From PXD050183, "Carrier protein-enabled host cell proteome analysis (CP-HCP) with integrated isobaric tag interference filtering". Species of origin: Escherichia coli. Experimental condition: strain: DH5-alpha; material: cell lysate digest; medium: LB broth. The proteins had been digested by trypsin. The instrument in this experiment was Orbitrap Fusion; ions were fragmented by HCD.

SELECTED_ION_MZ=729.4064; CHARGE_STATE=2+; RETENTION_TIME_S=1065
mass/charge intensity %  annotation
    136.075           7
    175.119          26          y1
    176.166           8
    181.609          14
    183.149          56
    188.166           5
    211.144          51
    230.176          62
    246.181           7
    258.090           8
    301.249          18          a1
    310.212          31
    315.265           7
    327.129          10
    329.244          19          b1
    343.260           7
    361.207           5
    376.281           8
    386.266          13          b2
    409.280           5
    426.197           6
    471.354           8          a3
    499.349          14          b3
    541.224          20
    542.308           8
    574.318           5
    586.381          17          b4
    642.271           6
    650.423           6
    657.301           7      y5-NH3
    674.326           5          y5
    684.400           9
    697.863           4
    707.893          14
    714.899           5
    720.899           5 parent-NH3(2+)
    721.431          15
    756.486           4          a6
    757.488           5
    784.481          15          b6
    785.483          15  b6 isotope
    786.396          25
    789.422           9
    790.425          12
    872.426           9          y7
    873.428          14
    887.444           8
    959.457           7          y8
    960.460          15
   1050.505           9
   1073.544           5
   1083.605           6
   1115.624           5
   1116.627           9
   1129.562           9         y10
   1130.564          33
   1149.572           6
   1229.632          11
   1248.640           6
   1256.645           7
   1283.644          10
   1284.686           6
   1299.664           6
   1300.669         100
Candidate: (+229.16)-VGLSPTPC(+57.02)LER, probability 99%
Theoretical neutral mass: 1456.7911 Da
Source protein: Leucine-responsive regulatory protein (lrp, P0ACJ2)
Residues: 38-48
Precursor neutral mass: 1456.798 Da